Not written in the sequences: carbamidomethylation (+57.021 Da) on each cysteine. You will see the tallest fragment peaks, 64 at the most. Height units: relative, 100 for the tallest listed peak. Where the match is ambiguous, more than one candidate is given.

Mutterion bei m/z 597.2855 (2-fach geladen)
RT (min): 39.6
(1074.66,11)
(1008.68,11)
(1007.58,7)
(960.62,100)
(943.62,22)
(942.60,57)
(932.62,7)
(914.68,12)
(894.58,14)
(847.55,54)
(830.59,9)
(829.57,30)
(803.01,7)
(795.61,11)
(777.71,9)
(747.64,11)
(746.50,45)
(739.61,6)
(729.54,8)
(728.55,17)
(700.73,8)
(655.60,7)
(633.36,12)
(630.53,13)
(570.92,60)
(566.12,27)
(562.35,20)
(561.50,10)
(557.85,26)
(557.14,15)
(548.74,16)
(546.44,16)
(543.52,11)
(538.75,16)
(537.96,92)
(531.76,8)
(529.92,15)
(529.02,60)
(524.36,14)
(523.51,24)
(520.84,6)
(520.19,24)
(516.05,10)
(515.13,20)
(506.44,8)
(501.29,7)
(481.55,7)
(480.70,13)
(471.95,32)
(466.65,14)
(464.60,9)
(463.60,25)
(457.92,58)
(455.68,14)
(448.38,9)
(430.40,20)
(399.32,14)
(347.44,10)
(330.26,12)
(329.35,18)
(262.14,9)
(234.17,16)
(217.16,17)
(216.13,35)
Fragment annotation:
y3 347.44
y4 448.38
y5 561.50
y7 795.61
b2 262.14
b3 399.32
b4 546.44
b5 633.36
b6 746.50
b7 847.55
b8 960.62
b9 1074.66
b9^2 537.96
b6-18 728.55
b7-18 829.57
b8-18 942.60
y2 or a2 234.17
b6-18+i 729.54
b6+i 747.64
b7-18+i 830.59
Interpretation: FNHFSLTLNT (0.99)
Calculated monoisotopic mass: 1192.5877 Da
Precursor mass error: -26.1 ppm
Explained intensity: 41%
Cleavages seen: 8 of 9
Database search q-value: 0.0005
Taxon: Homo sapiens
Specificity: one end was not made by the enzyme
Order not fixed by the main ion series: F1-N2

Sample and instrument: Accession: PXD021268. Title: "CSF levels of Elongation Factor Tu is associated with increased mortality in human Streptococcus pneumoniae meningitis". Sample origin: Homo sapiens. Experimental condition: material: cerebrospinal fluid; clinical group: pneumococcal meningitis; time: hospital admission, before antibiotics. Proteins were digested with trypsin. Fragment spectra were generated by CID and measured on LTQ Orbitrap. The fragment scans are low resolution (about ±0.5 m/z).